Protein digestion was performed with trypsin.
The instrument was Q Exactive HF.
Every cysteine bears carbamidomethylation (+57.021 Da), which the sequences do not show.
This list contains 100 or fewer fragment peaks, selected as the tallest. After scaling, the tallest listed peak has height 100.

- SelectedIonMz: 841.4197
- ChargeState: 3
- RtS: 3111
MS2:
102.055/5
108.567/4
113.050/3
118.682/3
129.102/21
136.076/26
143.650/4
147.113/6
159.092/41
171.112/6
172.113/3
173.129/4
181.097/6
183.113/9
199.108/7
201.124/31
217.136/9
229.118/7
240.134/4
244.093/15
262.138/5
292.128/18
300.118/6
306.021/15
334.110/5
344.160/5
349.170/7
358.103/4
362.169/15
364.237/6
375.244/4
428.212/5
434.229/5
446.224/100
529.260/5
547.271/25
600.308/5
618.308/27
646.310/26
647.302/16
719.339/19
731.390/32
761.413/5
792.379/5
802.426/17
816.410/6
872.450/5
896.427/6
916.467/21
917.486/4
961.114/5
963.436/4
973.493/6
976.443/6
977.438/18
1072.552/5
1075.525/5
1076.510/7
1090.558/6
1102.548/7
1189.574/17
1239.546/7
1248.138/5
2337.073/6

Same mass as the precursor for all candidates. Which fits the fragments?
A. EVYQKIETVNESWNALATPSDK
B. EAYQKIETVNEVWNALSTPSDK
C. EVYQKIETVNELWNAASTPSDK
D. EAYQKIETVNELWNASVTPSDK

A fits best.

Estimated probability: 99%
Annotated peaks:
446.224  y_4
159.092  Imm-W
731.390  y_7
201.124  a_2
618.308  y_6
136.076  Imm-Y
547.271  y_5
129.102  y_1-H2O
916.467  y_9
292.128  YQ internal
802.426  y_8
1189.574  y_11
244.093  NE internal
229.118  b_2
199.108  TP internal
1102.548  y_10
349.170  y_3
181.097  TP-H2O internal
896.427  b_15++
171.112  TP-CO internal
973.493  b_8-H2O
147.113  y_1
300.118  PSD internal
1090.558  b_9
262.138  y_2
428.212  y_4-H2O
761.413  b_6
872.450  b_7-H2O
1072.552  b_9-H2O
529.260  y_5-H2O
102.055  a_1